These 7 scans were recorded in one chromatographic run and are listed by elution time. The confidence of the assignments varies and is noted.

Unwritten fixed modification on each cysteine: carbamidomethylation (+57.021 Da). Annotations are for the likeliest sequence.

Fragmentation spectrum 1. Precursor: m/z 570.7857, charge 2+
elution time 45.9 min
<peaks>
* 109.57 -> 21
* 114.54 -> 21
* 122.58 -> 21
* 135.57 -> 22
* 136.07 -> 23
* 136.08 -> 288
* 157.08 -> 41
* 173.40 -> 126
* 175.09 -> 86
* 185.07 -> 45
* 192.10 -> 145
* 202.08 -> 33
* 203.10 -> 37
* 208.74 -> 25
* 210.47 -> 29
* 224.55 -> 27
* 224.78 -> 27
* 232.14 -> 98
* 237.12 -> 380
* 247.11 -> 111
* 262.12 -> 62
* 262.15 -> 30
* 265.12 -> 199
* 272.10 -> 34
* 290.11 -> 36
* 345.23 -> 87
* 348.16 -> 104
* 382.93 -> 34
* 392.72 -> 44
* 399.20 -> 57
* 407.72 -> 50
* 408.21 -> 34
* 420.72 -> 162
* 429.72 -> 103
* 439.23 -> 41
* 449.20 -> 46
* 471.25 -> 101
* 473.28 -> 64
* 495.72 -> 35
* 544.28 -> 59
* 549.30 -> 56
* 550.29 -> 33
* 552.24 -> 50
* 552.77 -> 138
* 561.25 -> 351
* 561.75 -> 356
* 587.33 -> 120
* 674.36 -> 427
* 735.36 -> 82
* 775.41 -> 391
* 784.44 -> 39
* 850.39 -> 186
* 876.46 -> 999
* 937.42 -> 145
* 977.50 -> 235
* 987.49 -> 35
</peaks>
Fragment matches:
| m/z | ion |
|---|---|
| 876.46 | y8+ |
| 674.36 | y6+ |
| 775.41 | y7+ |
| 237.12 | a2+ |
| 136.08 | immonium Y |
| 977.50 | y9+ |
| 265.12 | b2+ |
| 587.33 | y5+ |
| 247.11 | b2-H2O+ |
| 348.16 | b3-H2O+ |
| 429.72 | y8-H2O++ |
| 232.14 | y2+ |
| 345.23 | y3+ |
| 473.28 | y4+ |
| 449.20 | b4-H2O+ |
| 203.10 | int(TT) |
Call: YTTTSNQLGR
ID confidence: confident, 99%
Mods: none | Chemical formula: C47H77N15O18 | Calculated mass: 1139.5571 Da | Explained intensity: 56%

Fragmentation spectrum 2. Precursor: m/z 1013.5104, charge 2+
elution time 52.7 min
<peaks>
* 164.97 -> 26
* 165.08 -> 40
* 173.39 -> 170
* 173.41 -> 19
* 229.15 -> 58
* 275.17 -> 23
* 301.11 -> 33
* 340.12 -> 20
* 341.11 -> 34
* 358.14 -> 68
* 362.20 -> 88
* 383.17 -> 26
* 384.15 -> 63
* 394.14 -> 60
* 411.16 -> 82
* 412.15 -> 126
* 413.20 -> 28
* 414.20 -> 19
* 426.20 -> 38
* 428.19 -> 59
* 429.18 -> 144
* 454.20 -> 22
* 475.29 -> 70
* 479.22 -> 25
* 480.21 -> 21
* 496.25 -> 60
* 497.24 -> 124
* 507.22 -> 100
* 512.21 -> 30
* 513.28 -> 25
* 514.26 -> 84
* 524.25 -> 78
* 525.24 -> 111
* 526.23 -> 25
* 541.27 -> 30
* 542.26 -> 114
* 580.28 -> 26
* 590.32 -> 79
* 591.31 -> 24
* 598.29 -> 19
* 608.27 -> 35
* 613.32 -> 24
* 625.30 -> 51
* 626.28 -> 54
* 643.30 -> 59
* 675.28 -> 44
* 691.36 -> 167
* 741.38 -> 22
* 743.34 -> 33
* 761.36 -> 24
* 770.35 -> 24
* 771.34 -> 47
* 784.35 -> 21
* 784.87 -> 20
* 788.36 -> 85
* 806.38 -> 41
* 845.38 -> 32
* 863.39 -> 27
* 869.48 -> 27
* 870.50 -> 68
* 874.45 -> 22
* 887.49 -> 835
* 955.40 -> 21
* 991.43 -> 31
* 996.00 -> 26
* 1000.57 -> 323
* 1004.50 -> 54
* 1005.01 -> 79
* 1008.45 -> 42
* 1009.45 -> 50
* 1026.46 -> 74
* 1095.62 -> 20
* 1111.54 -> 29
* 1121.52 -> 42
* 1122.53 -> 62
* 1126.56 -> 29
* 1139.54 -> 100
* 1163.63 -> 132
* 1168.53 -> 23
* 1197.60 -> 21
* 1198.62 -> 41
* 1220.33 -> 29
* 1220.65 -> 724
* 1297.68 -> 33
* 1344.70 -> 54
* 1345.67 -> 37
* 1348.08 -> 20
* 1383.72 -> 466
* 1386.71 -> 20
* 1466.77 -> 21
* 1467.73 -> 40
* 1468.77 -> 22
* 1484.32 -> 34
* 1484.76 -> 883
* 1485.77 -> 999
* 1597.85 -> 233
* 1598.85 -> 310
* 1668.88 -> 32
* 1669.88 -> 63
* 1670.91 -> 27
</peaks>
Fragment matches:
| m/z | ion |
|---|---|
| 1485.77 | y13+ isotope |
| 1484.76 | y13+ |
| 887.49 | y8+ |
| 1220.65 | y11+ |
| 1383.72 | y12+ |
| 1000.57 | y9+ |
| 1598.85 | y14+ isotope |
| 1597.85 | y14+ |
| 691.36 | y6+ |
| 429.18 | b5+ |
| 1163.63 | y10+ |
| 412.15 | b5-NH3+ |
| 497.24 | int(YGYL) |
| 542.26 | b6+ |
| 525.24 | b6-NH3+ |
| 1139.54 | b11+ |
| 362.20 | y3+ |
| 788.36 | b8-H2O+ |
| 514.26 | a6+ |
| 411.16 | b5-H2O+ |
| 1005.01 | p-NH3++ |
| 590.32 | y5+ |
| 524.25 | b6-H2O+ |
| 1026.46 | b10+ |
| 475.29 | y4+ |
| 358.14 | b4+ |
| 384.15 | int(YGY) |
| 643.30 | b7+ |
| 626.28 | b7-NH3+ |
| 1004.50 | p-H2O++ |
| 625.30 | b7-H2O+ |
| 1009.45 | b10-H2O+ isotope |
| 1121.52 | b11-H2O+ |
| 1008.45 | b10-H2O+ |
| 806.38 | b8+ |
| 1467.73 | y13-NH3+ |
| 341.11 | b4-NH3+ |
| 301.11 | int(N[Deamidated]NA) |
| 845.38 | b9-H2O+ |
| 1668.88 | y15+ |
| 1111.54 | a11+ |
| 413.20 | int(PVTD) |
| 863.39 | b9+ |
| 613.32 | int(PVTDLS) |
| 275.17 | y2+ |
| 1466.77 | y13-H2O+ |
| 340.12 | b4-H2O+ |
| 414.20 | int(N[Deamidated]NAI) |
Call: AGN[Deamidated]NAITYGYLPVTDLSQK
ID confidence: likely, 75%
Not ruled out: AGNN[Deamidated]AITYGYLPVTDLSQK, unlikely, 20%

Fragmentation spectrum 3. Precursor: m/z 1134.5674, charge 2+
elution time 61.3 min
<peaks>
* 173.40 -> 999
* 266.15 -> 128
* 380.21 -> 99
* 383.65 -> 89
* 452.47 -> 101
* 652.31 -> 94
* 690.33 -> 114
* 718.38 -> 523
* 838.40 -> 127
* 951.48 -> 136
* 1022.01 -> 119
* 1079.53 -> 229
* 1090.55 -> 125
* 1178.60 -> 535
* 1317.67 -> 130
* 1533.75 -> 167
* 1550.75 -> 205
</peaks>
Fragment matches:
| m/z | ion |
|---|---|
| 1178.60 | b11+ |
| 718.38 | y7+ |
| 1079.53 | b10+ |
| 1550.75 | b15+ |
| 1533.75 | b15-NH3+ |
| 1317.67 | y13+ |
| 266.15 | int(PPA) |
| 1090.55 | y11+ |
| 652.31 | b7+ |
Call: TIDGGAHWIQVPTSSPPASISF
ID confidence: possible, 60%

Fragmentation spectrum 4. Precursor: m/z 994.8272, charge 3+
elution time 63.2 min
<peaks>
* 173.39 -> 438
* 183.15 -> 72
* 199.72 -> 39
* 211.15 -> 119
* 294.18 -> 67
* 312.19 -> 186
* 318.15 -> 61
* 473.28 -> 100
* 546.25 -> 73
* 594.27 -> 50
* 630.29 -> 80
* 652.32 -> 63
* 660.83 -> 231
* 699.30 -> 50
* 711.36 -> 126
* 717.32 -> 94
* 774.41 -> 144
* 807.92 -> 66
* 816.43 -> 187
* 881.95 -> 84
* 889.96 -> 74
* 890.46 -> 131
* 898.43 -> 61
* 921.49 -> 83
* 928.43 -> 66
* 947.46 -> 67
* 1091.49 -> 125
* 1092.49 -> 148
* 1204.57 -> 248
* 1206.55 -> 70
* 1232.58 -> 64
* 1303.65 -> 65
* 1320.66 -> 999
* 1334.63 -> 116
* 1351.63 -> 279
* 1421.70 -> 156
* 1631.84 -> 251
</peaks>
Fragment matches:
| m/z | ion |
|---|---|
| 1320.66 | y12+ |
| 1351.63 | b13+ |
| 1631.84 | y15+ |
| 1204.57 | b12+ |
| 660.83 | y12++ |
| 816.43 | y15++ |
| 312.19 | int(PLT) |
| 1421.70 | y13+ |
| 1092.49 | b11+ isotope |
| 774.41 | y7+ |
| 890.46 | y16++ isotope |
| 711.36 | y13++ |
| 1091.49 | b11+ |
| 211.15 | int(PL) |
| 1334.63 | b13-NH3+ |
| 473.28 | y4+ |
| 717.32 | b8+ |
| 921.49 | y8+ |
| 630.29 | b7+ |
| 889.96 | y16++ |
| 183.15 | int(PL-CO) |
| 294.18 | int(PLT-H2O) |
| 807.92 | y15-NH3++ |
| 928.43 | b10+ |
| 652.32 | y12-NH3++ |
| 699.30 | b8-H2O+ |
Call: FAEGPGASPNYIFPLTPSTNFSVDNLAR
ID confidence: probable, 90%
Mods: none | Chemical formula: C136H200N34O42 | Calculated mass: 2981.4559 Da | Explained intensity: 80%

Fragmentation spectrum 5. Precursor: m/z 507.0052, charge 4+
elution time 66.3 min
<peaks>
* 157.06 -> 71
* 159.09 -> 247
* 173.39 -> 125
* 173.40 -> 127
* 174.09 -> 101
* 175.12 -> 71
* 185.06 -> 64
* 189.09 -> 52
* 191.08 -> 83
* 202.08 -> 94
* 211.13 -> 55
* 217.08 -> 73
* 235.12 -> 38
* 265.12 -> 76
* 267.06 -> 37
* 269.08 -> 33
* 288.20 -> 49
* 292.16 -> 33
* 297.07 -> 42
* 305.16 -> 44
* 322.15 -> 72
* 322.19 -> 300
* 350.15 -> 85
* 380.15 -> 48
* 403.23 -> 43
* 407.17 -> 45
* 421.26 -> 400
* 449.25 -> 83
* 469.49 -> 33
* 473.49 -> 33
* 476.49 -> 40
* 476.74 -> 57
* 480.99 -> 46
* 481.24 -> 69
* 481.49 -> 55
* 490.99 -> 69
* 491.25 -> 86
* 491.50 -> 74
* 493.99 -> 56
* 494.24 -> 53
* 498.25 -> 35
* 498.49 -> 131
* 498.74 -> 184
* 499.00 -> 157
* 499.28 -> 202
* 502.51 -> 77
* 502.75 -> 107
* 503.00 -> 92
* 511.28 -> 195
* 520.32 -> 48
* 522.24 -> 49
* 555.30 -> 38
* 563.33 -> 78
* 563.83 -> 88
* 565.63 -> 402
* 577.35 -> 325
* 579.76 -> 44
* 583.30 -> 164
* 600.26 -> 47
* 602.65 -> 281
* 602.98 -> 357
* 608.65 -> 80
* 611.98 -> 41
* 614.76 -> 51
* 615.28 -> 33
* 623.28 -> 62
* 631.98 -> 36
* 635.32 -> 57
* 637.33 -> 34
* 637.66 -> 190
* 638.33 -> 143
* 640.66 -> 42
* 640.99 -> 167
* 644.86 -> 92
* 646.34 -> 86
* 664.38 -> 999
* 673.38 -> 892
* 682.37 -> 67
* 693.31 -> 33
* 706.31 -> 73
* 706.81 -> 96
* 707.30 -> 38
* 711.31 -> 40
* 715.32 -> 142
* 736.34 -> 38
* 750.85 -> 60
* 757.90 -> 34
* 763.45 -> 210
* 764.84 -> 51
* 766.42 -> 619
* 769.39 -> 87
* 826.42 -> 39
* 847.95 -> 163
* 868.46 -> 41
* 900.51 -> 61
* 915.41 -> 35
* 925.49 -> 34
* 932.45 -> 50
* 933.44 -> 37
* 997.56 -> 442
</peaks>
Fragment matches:
| m/z | ion |
|---|---|
| 664.38 | y6+ |
| 673.38 | y12++ |
| 766.42 | y13++ |
| 997.56 | y9+ |
| 565.63 | y14+++ |
| 421.26 | y3+ |
| 577.35 | y5+ |
| 322.19 | y2+ |
| 159.09 | immonium W |
| 763.45 | y7+ |
| 499.28 | y9++ |
| 511.28 | y13+++ |
| 637.66 | y16+++ |
| 847.95 | y14++ |
| 502.75 | p-NH3++++ |
| 174.09 | a2+ |
| 202.08 | b2+ |
| 503.00 | p-NH3++++ isotope |
| 644.86 | y11++ |
| 563.83 | y10++ isotope |
| 350.15 | int(YW) |
| 449.25 | y12+++ |
| 608.65 | y15+++ |
| 563.33 | y10++ |
| 502.51 | p-H2O++++ |
| 217.08 | int(SQ[Deamidated]) |
| 322.15 | int(YW-CO) |
| 175.12 | y1+ |
| 185.06 | b2-NH3+ |
| 900.51 | y8+ |
| 211.13 | y3++ |
| 189.09 | int(SQ[Deamidated]-CO) |
| 520.32 | y4+ |
| 380.15 | int(SQ[Deamidated]Y) |
| 407.17 | int(YWG) |
| 305.16 | y2-NH3+ |
| 403.23 | int(GVVF) |
| 235.12 | int(PH) |
| 757.90 | y13-NH3++ |
| 292.16 | int(YK) |
Call: NSQ[Deamidated]YWGYKPHVSGVVFR
ID confidence: probable, 85%
Not ruled out: N[Deamidated]SQYWGYKPHVSGVVFR, unlikely, 10%
Mods: deamidation on Q3 | Chemical formula: C95H133N25O25 | Calculated mass: 2023.9904 Da | Explained intensity: 62%

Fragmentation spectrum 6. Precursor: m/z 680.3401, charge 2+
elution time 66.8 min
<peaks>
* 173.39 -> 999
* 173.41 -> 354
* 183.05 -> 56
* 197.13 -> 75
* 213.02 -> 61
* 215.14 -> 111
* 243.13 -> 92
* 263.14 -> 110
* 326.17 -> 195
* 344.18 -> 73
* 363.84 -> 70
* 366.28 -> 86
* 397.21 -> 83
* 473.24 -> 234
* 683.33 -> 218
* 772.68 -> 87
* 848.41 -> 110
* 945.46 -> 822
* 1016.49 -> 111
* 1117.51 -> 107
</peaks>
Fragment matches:
| m/z | ion |
|---|---|
| 945.46 | y8+ |
| 473.24 | y8++ |
| 683.33 | int(PPFGHF) |
| 326.17 | b3-H2O+ |
| 1016.49 | y9+ |
| 215.14 | a2+ |
| 263.14 | y2+ |
| 848.41 | y7+ |
| 243.13 | b2+ |
| 397.21 | b4-H2O+ |
| 344.18 | b3+ |
Call: ELTAPPFGHFPF
ID confidence: probable, 90%
Mods: none | Chemical formula: C68H90N14O16 | Calculated mass: 1358.6659 Da | Explained intensity: 53%

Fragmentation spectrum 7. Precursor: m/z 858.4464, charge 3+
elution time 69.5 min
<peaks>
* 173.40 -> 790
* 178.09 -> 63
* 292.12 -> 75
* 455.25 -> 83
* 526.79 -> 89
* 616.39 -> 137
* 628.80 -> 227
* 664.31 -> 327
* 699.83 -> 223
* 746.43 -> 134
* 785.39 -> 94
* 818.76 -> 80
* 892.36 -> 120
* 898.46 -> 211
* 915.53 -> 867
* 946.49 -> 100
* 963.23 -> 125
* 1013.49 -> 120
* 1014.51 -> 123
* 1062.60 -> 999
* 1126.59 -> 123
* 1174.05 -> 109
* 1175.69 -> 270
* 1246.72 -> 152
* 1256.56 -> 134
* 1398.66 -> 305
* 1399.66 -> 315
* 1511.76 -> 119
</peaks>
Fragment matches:
| m/z | ion |
|---|---|
| 1062.60 | y9+ |
| 915.53 | y8+ |
| 664.31 | b13++ |
| 1399.66 | b14+ isotope |
| 1398.66 | b14+ |
| 1175.69 | y10+ |
| 628.80 | b12++ |
| 699.83 | b14++ |
| 898.46 | b8+ |
| 1246.72 | y11+ |
| 616.39 | y5+ |
| 1256.56 | b12+ |
| 1013.49 | b9+ |
| 1511.76 | b15+ |
| 785.39 | b7+ |
Call: EDLREAALN[Deamidated]GGEAAIFGLEGWLLK
ID confidence: probable, 90%
Mods: deamidation on N9 | Chemical formula: C116H181N29O37 | Calculated mass: 2572.3173 Da | Explained intensity: 69%

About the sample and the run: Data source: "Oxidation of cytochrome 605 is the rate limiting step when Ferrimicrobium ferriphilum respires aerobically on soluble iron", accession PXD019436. Taxonomy: Ferrimicrobium acidiphilum DSM 19497. The study asks which respiratory proteins let the acidophilic actinobacterium Ferrimicrobium acidiphilum oxidise extracellular ferrous iron, combining in situ absorbance kinetics on intact cells with genomic and proteomic analysis. For the proteome, a single cell pellet was digested and fractionated offline into 12 fractions, each analysed by LC-MS/MS. Experimental condition: run type: fraction series; strain: DSM 19497; material: cells; fraction: basic reverse phase fraction 01. Proteins were digested with trypsin. Mass spectrometer: Orbitrap Fusion. Fragmentation method: HCD.